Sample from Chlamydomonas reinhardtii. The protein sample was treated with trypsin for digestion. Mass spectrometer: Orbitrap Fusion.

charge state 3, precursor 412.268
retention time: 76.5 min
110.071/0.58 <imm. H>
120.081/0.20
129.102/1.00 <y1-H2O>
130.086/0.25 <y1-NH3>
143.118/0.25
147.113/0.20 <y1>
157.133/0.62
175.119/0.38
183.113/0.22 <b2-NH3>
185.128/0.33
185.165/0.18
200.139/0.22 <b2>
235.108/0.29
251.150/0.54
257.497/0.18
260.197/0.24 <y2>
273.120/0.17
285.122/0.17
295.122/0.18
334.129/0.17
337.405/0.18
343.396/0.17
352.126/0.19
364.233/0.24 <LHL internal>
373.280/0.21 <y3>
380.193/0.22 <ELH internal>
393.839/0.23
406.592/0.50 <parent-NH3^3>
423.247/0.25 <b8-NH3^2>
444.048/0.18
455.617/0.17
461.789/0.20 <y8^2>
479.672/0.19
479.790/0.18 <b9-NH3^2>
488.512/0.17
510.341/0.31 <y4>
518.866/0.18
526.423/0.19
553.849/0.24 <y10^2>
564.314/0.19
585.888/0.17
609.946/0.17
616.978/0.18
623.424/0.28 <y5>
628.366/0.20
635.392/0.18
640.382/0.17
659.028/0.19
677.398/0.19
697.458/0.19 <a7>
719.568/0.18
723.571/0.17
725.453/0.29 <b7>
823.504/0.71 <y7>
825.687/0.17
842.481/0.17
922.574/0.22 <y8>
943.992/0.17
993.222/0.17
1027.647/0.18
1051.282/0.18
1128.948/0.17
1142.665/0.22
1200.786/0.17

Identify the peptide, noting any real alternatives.
KALVAELHLLK (prob. 0.99)

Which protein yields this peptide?
Uncharacterized protein (CHLRE_03g206550v5, A8IX81), residues 118 to 128.

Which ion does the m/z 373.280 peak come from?
The peak at m/z 373.280 is assigned to y3, which represents the last 3 residues (LLK), charge 1+.

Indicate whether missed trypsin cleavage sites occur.
The chain stayed uncut after K1, which makes 1.